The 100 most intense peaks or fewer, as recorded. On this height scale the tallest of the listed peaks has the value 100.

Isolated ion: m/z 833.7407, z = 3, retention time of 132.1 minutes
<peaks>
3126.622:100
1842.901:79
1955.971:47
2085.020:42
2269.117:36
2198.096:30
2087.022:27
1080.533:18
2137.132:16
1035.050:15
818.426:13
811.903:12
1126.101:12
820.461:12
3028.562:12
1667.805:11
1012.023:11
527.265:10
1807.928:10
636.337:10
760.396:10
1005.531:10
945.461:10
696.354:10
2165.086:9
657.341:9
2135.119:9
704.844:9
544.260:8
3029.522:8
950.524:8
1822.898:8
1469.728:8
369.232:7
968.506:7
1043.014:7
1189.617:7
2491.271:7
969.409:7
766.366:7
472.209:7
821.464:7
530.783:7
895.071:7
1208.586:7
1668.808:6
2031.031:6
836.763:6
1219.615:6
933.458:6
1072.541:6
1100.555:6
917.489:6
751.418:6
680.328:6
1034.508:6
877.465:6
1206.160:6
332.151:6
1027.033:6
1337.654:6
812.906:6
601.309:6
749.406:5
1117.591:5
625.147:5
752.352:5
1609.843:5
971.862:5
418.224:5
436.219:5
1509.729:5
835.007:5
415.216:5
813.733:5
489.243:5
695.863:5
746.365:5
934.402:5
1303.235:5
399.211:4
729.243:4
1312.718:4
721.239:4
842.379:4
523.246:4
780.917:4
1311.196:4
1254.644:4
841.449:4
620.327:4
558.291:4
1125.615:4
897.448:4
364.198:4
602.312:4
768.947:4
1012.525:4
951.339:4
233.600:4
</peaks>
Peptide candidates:
1) ETAIELGYLTAEQFDEW(diox)VKPK | 0.75
Peak labels: 415.216 (b4); 544.260 (b5); 657.341 (b6); 696.354 (b7-H2O); 704.844 (y11++); 746.365 (y12-H2O++); 811.903 (y13++); 818.426 (y6); 933.458 (y7); 1034.508 (y17-NH3++); 1043.014 (y17++); 1080.533 (y8); 1208.586 (y9); 1337.654 (y10); 1509.729 (y12); 1842.901 (y15); 1955.971 (y16); 2085.020 (y17); 2198.096 (y18); 2269.117 (y19)

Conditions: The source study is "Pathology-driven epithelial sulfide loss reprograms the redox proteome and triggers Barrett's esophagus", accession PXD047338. Species sampled: Homo sapiens. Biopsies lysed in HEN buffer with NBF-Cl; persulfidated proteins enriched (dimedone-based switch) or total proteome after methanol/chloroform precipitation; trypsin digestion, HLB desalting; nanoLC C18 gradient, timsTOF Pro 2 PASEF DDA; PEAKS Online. Experimental condition: material: esophageal biopsy. Proteolysis: trypsin. Instrument: timsTOF Pro 2.